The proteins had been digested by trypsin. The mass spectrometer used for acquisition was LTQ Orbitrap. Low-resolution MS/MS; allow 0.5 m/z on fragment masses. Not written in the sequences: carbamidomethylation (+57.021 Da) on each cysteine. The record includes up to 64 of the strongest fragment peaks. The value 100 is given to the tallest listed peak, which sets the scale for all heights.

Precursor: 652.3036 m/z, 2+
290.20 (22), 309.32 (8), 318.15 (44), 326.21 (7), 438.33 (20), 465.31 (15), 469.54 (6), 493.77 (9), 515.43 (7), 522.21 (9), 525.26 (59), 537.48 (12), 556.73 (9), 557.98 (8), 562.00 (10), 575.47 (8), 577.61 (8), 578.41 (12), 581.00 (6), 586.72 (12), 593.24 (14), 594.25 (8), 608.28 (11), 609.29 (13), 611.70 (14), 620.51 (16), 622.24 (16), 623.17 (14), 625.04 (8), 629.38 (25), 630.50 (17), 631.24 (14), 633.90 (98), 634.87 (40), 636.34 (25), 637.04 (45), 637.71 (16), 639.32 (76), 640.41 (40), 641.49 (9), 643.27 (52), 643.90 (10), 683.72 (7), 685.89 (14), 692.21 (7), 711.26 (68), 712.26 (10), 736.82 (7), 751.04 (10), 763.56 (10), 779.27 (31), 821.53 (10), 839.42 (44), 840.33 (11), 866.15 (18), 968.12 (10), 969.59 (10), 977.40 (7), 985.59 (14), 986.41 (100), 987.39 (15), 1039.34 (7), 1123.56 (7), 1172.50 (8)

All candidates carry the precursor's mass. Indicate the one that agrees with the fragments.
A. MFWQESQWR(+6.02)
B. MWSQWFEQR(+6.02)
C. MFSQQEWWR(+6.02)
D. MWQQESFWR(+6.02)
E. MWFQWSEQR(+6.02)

Selected: E, MWFQWSEQR(+6.02). Tally of matched b and y ions: 7 for A, 9 for B, 7 for C, 6 for D and 15 for E.

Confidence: 99%
Fragment assignments:
* 309.32 = y2+
* 438.33 = y3+
* 525.26 = y4+
* 711.26 = y5+
* 839.42 = y6+
* 986.41 = y7+
* 493.77 = y7++
* 1172.50 = y8+
* 586.72 = y8++
* 318.15 = b2+
* 465.31 = b3+
* 593.24 = b4+
* 779.27 = b5+
* 1123.56 = b8+
* 977.40 = b7-H2O+
* 290.20 = a2+
* 643.27 = p-H2O++
* 712.26 = y5+ isotope
* 840.33 = y6+ isotope
* 987.39 = y7+ isotope